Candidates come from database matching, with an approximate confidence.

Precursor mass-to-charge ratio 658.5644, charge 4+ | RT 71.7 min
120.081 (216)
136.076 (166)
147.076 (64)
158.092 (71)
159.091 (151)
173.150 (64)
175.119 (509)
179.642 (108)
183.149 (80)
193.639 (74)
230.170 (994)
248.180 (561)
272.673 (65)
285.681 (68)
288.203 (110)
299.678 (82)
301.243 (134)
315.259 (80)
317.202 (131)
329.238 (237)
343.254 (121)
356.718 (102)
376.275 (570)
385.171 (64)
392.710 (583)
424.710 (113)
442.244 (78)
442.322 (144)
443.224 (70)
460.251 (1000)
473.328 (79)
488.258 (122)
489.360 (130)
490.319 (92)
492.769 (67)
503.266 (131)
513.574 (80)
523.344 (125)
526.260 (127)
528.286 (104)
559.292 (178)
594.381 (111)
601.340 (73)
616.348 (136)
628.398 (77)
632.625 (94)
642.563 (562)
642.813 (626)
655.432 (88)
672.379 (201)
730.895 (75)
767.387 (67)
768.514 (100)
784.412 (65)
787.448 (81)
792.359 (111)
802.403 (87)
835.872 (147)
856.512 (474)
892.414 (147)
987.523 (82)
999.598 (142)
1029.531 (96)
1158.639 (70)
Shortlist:
1. [+229.1629]-RM[+15.9949]EADISAMQSDLEDAINAQR and a sodium ion in place of a proton (+21.982 Da), position not fixed by the fragments, 30%
2. [+229.1629]-RMEADISAM[+15.9949]QSDLEDAINAQR with a sodium ion in place of a proton (+21.982 Da) (unlocalised), 10%
Neutral mass: 2630.228 Da
Interpreted peaks, assuming the first: tag ion at 230.170 | precursor-CH4SO++++ M+1 at 642.813 | precursor-CH4SO++++ at 642.563 | y1+ at 175.119 | y6+ at 672.379 | y15++ at 835.872 | y16++ at 892.414 | y9++ at 526.260 | y4+ at 488.258 | b5++ at 424.710 | y14++ at 792.359 | b1++ at 193.639 | y5+ at 601.340 | y1-NH3+ at 158.092 | b5-CH4SO+ at 784.412

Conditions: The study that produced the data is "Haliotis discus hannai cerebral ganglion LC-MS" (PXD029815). The sample under study is from Haliotis discus hannai. The study asks why abalone movement behaviour differs between day and night. Cerebral ganglia of Haliotis discus hannai were collected at midnight (group D) and noon (group L) and compared by TMT quantitative proteomics; the labelled peptide mix was fractionated into 10 fractions, each run once. Experimental condition: run type: fraction series; material: cerebral ganglion; time of day: 00:00 (group D) and 12:00 (group L) mixed in TMT set. Enzyme used for proteolysis: trypsin. Setup: LTQ FT, HCD.